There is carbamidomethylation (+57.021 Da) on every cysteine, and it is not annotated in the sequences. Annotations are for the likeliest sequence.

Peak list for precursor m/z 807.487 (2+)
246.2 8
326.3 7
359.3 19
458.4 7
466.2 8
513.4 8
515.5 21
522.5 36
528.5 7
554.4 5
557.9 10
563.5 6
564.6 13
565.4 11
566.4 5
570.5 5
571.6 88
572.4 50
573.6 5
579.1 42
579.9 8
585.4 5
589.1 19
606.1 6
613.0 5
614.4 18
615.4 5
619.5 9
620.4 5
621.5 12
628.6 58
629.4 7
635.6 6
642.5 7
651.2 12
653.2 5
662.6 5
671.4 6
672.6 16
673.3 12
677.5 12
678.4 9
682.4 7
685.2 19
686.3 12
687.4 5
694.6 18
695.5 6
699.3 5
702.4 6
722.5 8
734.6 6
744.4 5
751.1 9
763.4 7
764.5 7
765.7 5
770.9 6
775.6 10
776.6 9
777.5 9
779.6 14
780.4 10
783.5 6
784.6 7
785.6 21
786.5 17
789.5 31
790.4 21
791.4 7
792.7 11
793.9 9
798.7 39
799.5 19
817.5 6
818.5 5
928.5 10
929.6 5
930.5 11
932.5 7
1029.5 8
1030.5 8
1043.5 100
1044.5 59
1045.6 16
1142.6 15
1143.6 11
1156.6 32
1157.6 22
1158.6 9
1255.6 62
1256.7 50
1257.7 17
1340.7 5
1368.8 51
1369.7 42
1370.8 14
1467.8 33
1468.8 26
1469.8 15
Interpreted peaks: y2 +VK 246.2 | y3 +L 359.3 | y4 +V 458.4 | y5 +L 571.6 | y7 +VD 785.6 | y8 +F 932.5 | y11^2+ +PRD 651.2 | y12^2+ +S 694.6 | y13^2+ +I 751.1 | b6 682.4 | b8 +FV 928.5 | b9 +D 1043.5 | b9^2+ 522.5 | b10 +L 1156.6 | b10^2+ 579.1 | b11 +V 1255.6 | b11^2+ 628.6 | b12 +L 1368.8 | b13 +V 1467.8 | y5-NH3 554.4 | a12 1340.7 | precursor-H2O^2+ 798.7 | b8 iso1 929.6 | b9 iso1 1044.5 | b10 iso1 1157.6 | b11 iso1 1256.7 | b12 iso1 1369.7 | b13 iso1 1468.8
Potential peptides:
1. LISPRDFVDLVLVK - near certain
Chemical formula: C76H128N18O20
Calculated mass: 1612.9552 Da
Matched intensity: 54%
Neutral mass: 1612.959 Da
Stretches of unproven order: P4-D6

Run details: Experimental condition: run type: standard; material: synthetic tryptic peptide pool. Spectra from Orbitrap Fusion ETD, fragmentation method CID. MS2 resolution: low (0.5 m/z tolerance). Sample: chemically synthesised peptides.